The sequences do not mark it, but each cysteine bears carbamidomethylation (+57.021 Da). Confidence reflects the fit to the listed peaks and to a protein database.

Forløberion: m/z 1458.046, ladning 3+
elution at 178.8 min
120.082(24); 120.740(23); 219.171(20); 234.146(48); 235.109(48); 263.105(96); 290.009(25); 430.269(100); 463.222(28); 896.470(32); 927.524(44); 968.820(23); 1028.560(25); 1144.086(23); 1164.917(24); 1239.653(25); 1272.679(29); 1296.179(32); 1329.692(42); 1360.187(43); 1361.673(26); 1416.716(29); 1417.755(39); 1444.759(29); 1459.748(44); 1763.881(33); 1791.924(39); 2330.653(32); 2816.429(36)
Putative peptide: DFLSADEGAEYDQVIEIDLNTLEPHIN(+0.98)GPFTPDLATPVSK
Certainty: 90%
Other possibilities: none found
Elemental formula: C195H295N45O69
Explained intensity: 62%
Protein's organism: Candida albicans
Fragment ions:
y4	430.269
b2	263.105
y2	234.146
a2	235.109
y9	927.524
y25++	1360.187
y13	1329.692
y17	1791.924
y17++	896.470
y26++	1416.716
y14	1444.759
y12	1272.679
b4	463.222
y10	1028.560
imm(F)	120.082

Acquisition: The sample originates from Candida albicans. Recorded for this sample: material: isolated mitochondria; extract: FASP trypsin digest. Digestion of the proteins employed trypsin. The instrument was LTQ Orbitrap Elite, and the fragmentation method was HCD.